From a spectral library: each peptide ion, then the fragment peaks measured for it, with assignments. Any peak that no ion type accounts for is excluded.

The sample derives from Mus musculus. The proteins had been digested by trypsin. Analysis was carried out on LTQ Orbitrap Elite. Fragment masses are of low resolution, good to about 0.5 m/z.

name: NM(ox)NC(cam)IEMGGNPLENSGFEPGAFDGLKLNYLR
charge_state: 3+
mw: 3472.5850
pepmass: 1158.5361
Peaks
peak 1607.10 I=185 [y29(2+)],
peak 1549.96 I=99 [y28(2+)],
peak 1476.76 I=60 [b13],
peak 1470.22 I=389 [y27(2+)],
peak 1464.87 I=77 [y13 isotope],
peak 1463.85 I=170 [y13],
peak 1455.52 I=85 [b27(2+)],
peak 1413.57 I=999 [y26(2+)],
peak 1348.71 I=278 [y25(2+)],
peak 1254.63 I=89 [y23(2+)],
peak 1226.42 I=132 [y22(2+)],
peak 1091.80 I=86 [y9],
peak 1064.02 I=65 [y19(2+)],
peak 999.85 I=405 [y18(2+)],
peak 977.94 I=85 [y8 isotope],
peak 976.77 I=227 [y8],
peak 899.12 I=80 [y16(2+)],
peak 806.70 I=140 [y6],
peak 796.96 I=105 [y14(2+)],
peak 732.60 I=718 [y13(2+)]
$$$$
Est. probability: 0.98

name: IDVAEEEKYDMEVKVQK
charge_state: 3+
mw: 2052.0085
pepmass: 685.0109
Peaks
peak 970.91 I=509 [y16(2+)],
peak 913.29 I=999 [y15(2+)],
peak 890.18 I=111 [b15(2+)],
peak 863.41 I=604 [y14(2+)],
peak 828.17 I=685 [y13(2+)],
peak 763.52 I=328 [y12(2+)],
peak 634.48 I=106 [y10(2+)],
peak 609.36 I=743 [y15(3+)],
peak 570.38 I=81 [y9(2+)],
peak 502.41 I=150 [y4]
$$$$
Est. probability: 0.99

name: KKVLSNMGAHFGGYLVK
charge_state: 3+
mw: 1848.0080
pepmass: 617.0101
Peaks
peak 929.52 I=78 [b9],
peak 920.68 I=76 [y8],
peak 861.43 I=912 [y16(2+)],
peak 802.80 I=363 [b15(2+)],
peak 797.00 I=782 [y15(2+)],
peak 784.41 I=117 [y7 isotope],
peak 783.45 I=199 [y7],
peak 747.33 I=350 [y14(2+)],
peak 746.16 I=187 [b14(2+)],
peak 636.40 I=130 [y6],
peak 607.35 I=345 [b11(2+)],
peak 590.33 I=99 [y11(2+)],
peak 574.58 I=999 [y16(3+)],
peak 533.97 I=240 [b10(2+)]
$$$$
Est. probability: 0.99